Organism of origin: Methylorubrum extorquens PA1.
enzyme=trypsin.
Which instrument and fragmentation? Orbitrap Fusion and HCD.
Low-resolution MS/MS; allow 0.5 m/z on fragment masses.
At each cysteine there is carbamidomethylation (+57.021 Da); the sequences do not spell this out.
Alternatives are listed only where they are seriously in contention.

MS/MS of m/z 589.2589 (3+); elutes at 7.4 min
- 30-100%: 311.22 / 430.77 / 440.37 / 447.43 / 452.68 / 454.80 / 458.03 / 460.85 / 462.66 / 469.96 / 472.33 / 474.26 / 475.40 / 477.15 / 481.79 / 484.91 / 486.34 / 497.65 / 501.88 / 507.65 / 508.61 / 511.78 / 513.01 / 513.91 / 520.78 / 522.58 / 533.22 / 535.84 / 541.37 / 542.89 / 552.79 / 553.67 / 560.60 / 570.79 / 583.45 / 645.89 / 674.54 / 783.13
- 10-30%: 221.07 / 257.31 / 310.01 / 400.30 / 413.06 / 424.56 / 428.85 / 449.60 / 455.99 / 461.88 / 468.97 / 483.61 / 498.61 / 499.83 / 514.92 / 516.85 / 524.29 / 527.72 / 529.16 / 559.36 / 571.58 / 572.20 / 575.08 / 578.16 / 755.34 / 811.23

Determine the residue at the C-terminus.
Arginine, symbol R.

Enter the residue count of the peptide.
16 residues in total.

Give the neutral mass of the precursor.
1764.755 Da, from (m/z − 1.00728) × 3.

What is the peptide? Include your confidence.
SGGGCGIHAERPDHCR
Conf.: 99%

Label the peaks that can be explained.
583.45: parent-H2O³⁺, 674.54: y11²⁺, 472.33: y3, 520.78: y8²⁺, 645.89: y10²⁺, 783.13: y13²⁺, 811.23: y14²⁺

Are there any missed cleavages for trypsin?
Missed sites: 0.

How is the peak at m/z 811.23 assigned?
m/z 811.23: y14²⁺, the last 14 residues (GGCGIHAERPDHCR), charge 2+.

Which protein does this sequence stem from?
Zinc/iron-chelating domain-containing protein (KEC54_16225, A0AAX3W9E0), residues 45 to 60 (shared; other genes: 2).